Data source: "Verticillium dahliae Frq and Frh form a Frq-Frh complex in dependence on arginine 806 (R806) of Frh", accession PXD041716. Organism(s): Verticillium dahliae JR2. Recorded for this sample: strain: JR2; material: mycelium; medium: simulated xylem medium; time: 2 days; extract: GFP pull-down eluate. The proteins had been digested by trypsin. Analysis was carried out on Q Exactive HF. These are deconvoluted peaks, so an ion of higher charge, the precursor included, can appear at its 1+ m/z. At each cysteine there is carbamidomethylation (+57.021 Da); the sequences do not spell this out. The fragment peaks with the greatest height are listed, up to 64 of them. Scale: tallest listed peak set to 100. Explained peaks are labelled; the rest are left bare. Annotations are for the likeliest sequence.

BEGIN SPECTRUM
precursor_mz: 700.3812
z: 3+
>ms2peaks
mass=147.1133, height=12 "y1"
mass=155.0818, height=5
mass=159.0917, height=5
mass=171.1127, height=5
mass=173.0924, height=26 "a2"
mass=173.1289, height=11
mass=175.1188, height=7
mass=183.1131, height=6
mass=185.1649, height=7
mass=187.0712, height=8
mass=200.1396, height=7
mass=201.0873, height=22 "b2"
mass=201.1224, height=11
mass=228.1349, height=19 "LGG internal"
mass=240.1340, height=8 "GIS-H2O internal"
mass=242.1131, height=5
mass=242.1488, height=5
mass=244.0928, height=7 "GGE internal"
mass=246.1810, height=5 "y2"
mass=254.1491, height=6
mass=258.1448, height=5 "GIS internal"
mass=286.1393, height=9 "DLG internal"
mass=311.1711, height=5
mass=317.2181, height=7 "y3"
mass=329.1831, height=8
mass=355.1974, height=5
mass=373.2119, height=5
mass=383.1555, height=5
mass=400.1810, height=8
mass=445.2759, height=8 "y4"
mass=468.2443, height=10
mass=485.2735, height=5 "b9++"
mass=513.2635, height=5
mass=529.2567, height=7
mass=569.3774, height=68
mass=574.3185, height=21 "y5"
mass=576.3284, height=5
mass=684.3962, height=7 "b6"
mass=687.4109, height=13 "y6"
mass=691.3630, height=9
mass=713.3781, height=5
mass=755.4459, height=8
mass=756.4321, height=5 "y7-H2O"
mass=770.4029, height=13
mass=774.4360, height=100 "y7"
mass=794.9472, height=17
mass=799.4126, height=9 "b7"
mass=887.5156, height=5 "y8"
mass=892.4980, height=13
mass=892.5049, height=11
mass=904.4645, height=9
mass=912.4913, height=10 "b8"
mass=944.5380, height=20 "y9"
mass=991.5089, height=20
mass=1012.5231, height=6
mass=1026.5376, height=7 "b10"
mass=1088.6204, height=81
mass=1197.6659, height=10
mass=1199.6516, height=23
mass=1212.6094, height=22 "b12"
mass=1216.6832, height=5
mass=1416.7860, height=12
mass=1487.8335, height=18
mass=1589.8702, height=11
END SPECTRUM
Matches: {"AELEKLDLGGEGISLEQAVK": "firm, 99%"}
Formula: C91H155N23O33 | Calculated mass: 2098.1158 Da | Intensity explained: 42% | Taxon: Verticillium dahliae | Neutral mass: 2098.122 Da | Order taken from the database: A1-E2, L3-L6